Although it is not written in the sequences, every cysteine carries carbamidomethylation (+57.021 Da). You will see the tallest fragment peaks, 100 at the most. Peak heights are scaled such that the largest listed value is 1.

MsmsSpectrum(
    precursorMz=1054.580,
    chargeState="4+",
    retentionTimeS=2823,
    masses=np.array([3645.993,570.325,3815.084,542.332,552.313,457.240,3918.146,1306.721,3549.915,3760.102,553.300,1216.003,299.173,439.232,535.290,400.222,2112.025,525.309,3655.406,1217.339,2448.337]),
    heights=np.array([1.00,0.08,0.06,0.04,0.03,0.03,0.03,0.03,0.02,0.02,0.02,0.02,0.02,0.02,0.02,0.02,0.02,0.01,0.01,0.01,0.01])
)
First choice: NALTGLPPGLFQASATLDTLVLKENQLEVLEVSWLHGLK (tentative)
Precursor neutral mass: 4214.291 Da
Ion assignments: 299.17: b3, 400.22: b4, 439.23: b5-H2O, 457.24: b5, 542.33: a6, 552.31: b6-H2O, 553.30: b6-NH3, 570.33: b6, 1216.00: y33(3+), 3645.99: y33

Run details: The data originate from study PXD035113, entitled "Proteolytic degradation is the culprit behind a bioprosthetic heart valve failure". This sample is of Homo sapiens origin. The study asks which factors drive structural valve deterioration of bioprosthetic heart valves fixed with ethylene glycol diglycidyl ether (EGDE) instead of glutaraldehyde. Proteomes of EGDE-treated bioprosthetic valves explanted because of structural valve deterioration were compared with native aortic valves excised for calcific aortic valve disease. Proteolysis: trypsin. Recorded on maXis.